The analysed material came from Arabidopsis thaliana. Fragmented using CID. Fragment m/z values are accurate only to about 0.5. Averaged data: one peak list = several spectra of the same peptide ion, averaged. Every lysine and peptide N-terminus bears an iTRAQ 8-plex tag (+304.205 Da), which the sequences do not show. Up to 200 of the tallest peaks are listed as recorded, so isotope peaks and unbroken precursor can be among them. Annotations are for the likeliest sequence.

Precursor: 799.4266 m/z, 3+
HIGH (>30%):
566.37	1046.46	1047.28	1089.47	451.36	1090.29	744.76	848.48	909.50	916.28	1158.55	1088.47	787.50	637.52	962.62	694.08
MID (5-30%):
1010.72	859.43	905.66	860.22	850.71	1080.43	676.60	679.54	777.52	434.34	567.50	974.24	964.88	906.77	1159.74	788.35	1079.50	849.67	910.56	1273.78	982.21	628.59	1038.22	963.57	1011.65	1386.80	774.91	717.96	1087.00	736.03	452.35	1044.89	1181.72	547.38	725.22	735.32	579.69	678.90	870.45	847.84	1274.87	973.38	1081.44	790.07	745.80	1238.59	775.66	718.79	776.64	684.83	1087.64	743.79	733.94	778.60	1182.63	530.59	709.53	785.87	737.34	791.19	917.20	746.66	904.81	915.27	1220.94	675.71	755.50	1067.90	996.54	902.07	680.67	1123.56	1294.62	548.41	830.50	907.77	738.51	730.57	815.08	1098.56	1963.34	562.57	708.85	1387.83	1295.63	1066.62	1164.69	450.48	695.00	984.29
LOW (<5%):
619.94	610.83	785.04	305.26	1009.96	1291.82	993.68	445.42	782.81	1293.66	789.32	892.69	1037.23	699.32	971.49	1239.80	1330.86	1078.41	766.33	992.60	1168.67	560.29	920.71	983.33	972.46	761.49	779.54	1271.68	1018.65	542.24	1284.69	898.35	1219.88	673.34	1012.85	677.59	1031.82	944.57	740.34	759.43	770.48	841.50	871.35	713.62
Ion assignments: 434.34: b1; 451.36: y1; 452.35: y1 13C; 547.38: b2; 566.37: y2; 567.50: y2 13C; 619.94: y8 2+; 628.59: b10-H2O 2+; 637.52: b10 2+; 676.60: b3; 677.59: b3 13C; 679.54: y3; 680.67: y3 13C; 694.08: b11 2+; 717.96: y10 2+; 744.76: b12 2+; 774.91: y12 2+; 777.52: b4; 778.60: b4 13C; 830.50: b5-H2O; 848.48: b5; 849.67: b5 13C; 850.71: b14-H2O 2+; 859.43: b14 2+; 905.66: b6; 906.77: b6 13C; 909.50: y5; 910.56: y5 13C; 916.28: b15 2+; 944.57: b7-H2O; 962.62: b7; 963.57: b7 13C; 973.38: y16-H2O 2+ or b16 2+; 982.21: y16 2+; 992.60: y6-H2O; 1010.72: y6; 1011.65: y6 13C; 1123.56: y7; 1158.55: b9; 1159.74: b9 13C; 1238.59: y8; 1273.78: b10; 1274.87: b10 13C; 1386.80: b11; 1387.83: b11 13C
Proposed peptide: ELETAGGPVDLTDDLDK, 99%
Molecular formula: C89[13C]14H170N24[15N]2O38 | From protein: Plastid-lipid-associated protein 6, chloroplastic (PAP6, Q9LW57) | Position in protein: 118-134 | Residues the ladder does not order: P8-V9